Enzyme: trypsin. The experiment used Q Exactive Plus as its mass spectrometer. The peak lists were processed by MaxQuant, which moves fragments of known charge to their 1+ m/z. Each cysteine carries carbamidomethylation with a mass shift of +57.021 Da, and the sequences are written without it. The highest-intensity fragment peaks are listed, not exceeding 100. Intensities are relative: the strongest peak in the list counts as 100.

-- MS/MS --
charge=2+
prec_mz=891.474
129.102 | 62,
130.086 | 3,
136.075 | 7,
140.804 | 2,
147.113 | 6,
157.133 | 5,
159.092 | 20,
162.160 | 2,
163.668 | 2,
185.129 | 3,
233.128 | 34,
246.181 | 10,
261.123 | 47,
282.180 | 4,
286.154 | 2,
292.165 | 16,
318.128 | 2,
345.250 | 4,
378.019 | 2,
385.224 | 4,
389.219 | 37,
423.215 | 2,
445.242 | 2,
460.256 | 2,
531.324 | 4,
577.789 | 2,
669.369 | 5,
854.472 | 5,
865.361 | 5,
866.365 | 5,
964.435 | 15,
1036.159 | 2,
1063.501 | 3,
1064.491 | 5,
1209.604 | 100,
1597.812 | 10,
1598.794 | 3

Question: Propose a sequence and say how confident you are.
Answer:
  LAPYKPEEWHWVVK 0.99

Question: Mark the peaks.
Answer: 129.102 -> y1-H2O, 130.086 -> y1-NH3, 136.075 -> imm. Y, 147.113 -> y1, 157.133 -> a2, 159.092 -> imm. W, 185.129 -> b2, 233.128 -> PY-CO internal, 246.181 -> y2, 261.123 -> PY internal, 282.180 -> b3, 286.154 -> WV internal, 292.165 -> YK internal, 345.250 -> y3, 385.224 -> WVV internal, 389.219 -> PYK internal, 423.215 -> HWV internal, 445.242 -> b4, 460.256 -> APYK internal, 531.324 -> y4, 854.472 -> y6, 865.361 -> PEEWHW internal, 1209.604 -> y9, 1597.812 -> y12